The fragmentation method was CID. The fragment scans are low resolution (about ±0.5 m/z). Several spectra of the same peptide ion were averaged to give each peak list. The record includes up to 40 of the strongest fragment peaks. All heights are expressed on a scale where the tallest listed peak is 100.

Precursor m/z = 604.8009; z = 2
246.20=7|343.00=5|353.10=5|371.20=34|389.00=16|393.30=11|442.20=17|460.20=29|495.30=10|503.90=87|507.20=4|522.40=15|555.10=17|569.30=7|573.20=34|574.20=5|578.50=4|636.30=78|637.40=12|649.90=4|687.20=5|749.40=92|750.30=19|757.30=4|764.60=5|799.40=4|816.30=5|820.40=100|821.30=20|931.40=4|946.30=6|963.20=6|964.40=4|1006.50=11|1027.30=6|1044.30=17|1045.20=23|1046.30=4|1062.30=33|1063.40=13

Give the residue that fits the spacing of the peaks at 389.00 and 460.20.
Spacing 71.20 -> alanine (A), residue mass 71.04.

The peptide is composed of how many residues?
A total of 10 residues.

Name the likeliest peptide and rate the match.
DSWALNEFVK
Est. probability: 0.99
Close rivals: nothing close

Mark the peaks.
y2 (246.20); b3-H2O (371.20); b3 (389.00); y3 (393.30); b4-H2O (442.20); b4 (460.20); y8++ (503.90); y4 (522.40); b5-H2O (555.10); b5 (573.20); b5 13C (574.20); y5 (636.30); y5 13C (637.40); b6 (687.20); y6 (749.40); y6 13C (750.30); b7-NH3 (799.40); b7 (816.30); y7 (820.40); y7 13C (821.30); b8-NH3 (946.30); y8 (1006.50); b9-H2O (1044.30); b9 (1062.30); b9 13C (1063.40)

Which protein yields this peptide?
Aspartate aminotransferase, cytoplasmic (aat2, O42652), residues 233 to 242.

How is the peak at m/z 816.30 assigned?
Ion b7 is the peak at m/z 816.30: the first 7 residues (DSWALNE), charge 1+.